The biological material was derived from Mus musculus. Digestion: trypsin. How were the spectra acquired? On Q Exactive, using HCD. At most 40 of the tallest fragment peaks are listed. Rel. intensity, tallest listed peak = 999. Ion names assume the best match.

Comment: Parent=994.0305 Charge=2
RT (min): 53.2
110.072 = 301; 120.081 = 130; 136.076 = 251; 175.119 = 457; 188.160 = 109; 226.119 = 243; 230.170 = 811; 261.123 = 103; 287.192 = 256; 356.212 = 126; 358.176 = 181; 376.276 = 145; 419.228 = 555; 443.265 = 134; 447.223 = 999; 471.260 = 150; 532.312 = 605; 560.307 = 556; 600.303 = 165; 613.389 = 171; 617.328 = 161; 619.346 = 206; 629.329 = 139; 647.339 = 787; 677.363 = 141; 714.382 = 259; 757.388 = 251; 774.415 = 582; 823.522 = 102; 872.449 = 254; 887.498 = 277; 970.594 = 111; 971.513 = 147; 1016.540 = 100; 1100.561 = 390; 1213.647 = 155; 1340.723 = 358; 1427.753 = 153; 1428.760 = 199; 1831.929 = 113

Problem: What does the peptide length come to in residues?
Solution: 15 amino acid residues.

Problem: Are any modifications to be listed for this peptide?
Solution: Yes, namely a TMT 6/10/11-plex tag on the N-terminus and carbamidomethylation on C2.

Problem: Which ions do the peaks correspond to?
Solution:
- 175.119: y1
- 677.363: y5
- 774.415: y6
- 887.498: y7
- 1016.540: y8
- 1340.723: y11
- 1427.753: y12
- 714.382: y12++
- 287.192: b1
- 447.223: b2
- 560.307: b3
- 647.339: b4
- 872.449: b6
- 971.513: b7
- 1100.561: b8
- 1213.647: b9
- 757.388: y6-NH3
- 629.329: b4-H2O
- 419.228: a2
- 532.312: a3
- 619.346: a4
- 226.119: PQ internal
- 261.123: PY internal
- 358.176: PPY internal
- 471.260: LPPY internal
- 600.303: PPYLE internal
- 136.076: imm. Y
- 230.170: whole tag
- 1428.760: y12 isotope

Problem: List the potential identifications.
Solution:
1) [+229.1629]-GC[+57.0215]ISPQVELPPYLER, 99%

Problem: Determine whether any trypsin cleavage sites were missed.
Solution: Zero.